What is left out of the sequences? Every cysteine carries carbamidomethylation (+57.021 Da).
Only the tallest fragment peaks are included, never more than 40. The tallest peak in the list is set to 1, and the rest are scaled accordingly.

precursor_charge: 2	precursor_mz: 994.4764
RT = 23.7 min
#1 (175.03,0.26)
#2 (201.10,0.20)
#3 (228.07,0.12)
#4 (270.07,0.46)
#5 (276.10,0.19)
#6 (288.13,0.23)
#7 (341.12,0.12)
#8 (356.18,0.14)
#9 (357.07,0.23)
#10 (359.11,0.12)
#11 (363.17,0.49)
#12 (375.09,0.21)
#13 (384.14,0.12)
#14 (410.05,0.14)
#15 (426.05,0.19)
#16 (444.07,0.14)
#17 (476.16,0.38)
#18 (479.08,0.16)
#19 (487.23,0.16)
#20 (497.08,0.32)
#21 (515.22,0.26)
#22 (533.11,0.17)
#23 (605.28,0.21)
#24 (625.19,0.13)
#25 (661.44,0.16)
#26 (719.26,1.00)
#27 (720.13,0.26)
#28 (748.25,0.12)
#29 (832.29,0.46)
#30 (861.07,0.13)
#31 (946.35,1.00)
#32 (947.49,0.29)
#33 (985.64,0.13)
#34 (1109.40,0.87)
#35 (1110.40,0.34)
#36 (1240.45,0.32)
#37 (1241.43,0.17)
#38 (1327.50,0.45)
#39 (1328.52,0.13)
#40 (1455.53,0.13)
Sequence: SSLSSAQSMYNINELSTR (high, 99%)
Modified residues: none
Calculated mass: 1986.9317 Da
Bonds covered: 13 of 17
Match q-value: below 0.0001
Measured neutral mass: 1986.938 Da
Residues whose order the peaks leave open: S1-L3, S5-A6, T17-R18
Fragment ions:
946.35  y8+
719.26  y6+
1109.40  y9+
363.17  y3+
832.29  y7+
270.07  b3-H2O+
1327.50  y11+
476.16  y4+
1110.40  y9+ isotope
1240.45  y10+
947.49  y8+ isotope
515.22  b6-H2O+
720.13  y6+ isotope
175.03  y1+ or b2+
357.07  b4-H2O+
288.13  b3+
375.09  b4+
605.28  y5+
276.10  y2+
1241.43  y10+ isotope
533.11  b6+
444.07  b5-H2O+
985.64  parent-H2O++
1455.53  y12+
1328.52  y11+ isotope
748.25  b8+

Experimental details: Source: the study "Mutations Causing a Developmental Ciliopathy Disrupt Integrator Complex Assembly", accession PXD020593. Species listed for the study: Drosophila melanogaster and Homo sapiens. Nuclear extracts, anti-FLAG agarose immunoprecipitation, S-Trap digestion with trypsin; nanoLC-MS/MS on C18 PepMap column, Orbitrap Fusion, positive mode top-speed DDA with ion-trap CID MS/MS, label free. Experimental condition: strain: S2. Proteolysis was carried out with trypsin. Note that the instrument was Orbitrap Fusion. Fragments were measured at unit resolution, so match them within 0.5 m/z.